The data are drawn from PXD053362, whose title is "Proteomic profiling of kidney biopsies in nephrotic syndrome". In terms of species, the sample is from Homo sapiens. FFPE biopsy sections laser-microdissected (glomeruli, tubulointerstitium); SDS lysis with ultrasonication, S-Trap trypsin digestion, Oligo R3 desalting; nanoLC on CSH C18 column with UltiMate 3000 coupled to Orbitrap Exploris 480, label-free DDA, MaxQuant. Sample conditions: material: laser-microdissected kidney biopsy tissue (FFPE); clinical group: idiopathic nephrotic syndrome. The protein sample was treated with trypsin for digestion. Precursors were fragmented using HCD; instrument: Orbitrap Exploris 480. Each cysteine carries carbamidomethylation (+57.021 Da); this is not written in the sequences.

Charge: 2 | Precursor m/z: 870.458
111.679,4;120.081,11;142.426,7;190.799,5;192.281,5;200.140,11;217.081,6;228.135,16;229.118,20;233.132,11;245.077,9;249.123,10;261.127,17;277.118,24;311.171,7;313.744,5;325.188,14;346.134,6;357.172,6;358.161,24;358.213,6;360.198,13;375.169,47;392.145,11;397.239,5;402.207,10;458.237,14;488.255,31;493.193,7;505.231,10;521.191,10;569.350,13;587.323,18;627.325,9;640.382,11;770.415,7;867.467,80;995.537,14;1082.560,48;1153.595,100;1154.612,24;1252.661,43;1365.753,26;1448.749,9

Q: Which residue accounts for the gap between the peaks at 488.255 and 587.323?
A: Subtraction gives 99.068, which matches the residue mass of valine (V) (99.068).

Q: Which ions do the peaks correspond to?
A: 200.140 a_2; 228.135 b_2; 233.132 int. IM(+15.99)-CO; 261.127 int. IM(+15.99); 311.171 b_3-CH4SO; 360.198 int. M(+15.99)LV; 375.169 b_3; 458.237 y_4; 488.255 b_4; 587.323 b_5; 770.415 y_7; 867.467 y_8; 995.537 y_9; 1082.560 y_10; 1153.595 y_11; 1154.612 b_11; 1252.661 y_12; 1365.753 y_13

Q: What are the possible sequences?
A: NIM(+15.99)LVASQPALQGPER, secure, 99%

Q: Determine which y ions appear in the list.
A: y4, y7, y8, y9, y10, y11, y12 and y13.

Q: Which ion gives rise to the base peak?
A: At m/z 1153.595: y_11, corresponding to the last 11 residues (ASQPALQGPER), charge 1+.

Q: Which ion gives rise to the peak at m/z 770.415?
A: The signal at m/z 770.415 is annotated y_7: the last 7 residues (ALQGPER), charge 1+.